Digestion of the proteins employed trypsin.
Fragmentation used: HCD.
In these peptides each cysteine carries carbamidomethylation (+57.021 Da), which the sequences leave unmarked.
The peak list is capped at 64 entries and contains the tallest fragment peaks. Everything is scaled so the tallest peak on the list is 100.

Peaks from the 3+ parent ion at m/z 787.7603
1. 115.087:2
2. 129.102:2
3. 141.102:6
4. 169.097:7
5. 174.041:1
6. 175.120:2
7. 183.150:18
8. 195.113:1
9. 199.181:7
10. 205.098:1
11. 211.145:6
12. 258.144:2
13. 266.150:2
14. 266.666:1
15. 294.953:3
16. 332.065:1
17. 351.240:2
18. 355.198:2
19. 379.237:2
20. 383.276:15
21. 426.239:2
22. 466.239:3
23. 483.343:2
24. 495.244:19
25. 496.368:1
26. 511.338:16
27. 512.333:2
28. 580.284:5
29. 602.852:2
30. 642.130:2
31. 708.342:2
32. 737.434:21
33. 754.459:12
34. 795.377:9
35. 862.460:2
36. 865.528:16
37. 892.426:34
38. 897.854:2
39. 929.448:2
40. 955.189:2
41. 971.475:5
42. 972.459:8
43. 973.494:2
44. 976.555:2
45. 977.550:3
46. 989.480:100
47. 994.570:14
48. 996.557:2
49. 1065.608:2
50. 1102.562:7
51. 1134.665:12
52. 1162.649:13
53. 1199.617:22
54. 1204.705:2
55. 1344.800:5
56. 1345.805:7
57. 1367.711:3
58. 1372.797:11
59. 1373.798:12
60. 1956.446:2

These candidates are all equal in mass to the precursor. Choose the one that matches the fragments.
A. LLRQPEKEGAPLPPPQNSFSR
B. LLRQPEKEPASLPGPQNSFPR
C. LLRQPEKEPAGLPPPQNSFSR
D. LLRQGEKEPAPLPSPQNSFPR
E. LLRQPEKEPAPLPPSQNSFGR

E fits best. Count of matched b and y ions: 7 for A, 9 for B, 9 for C, 3 for D and 18 for E.

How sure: 0.99
Peak labels: internal PA-CO at 141.102 | internal PA at 169.097 | y1 at 175.120 | internal PL-CO at 183.150 | internal PP at 195.113 | a2 at 199.181 | internal FG at 205.098 | internal PL at 211.145 | internal EK at 258.144 | internal PAP at 266.150 | internal PEK at 355.198 | internal PAPL at 379.237 | b3 at 383.276 | y4 at 466.239 | a4 at 483.343 | y9^2 at 495.244 | b4 at 511.338 | y5 at 580.284 | y6 at 708.342 | b6 at 737.434 | y7 at 795.377 | b7 at 865.528 | y8 at 892.426 | y9-H2O at 971.475 | y9-NH3 at 972.459 | b8-H2O at 976.555 | b8-NH3 at 977.550 | y9 at 989.480 | b8 at 994.570 | y10 at 1102.562 | a10 at 1134.665 | b10 at 1162.649 | y11 at 1199.617 | a12 at 1344.800 | a12 13C at 1345.805 | y13 at 1367.711 | b12 at 1372.797 | b12 13C at 1373.798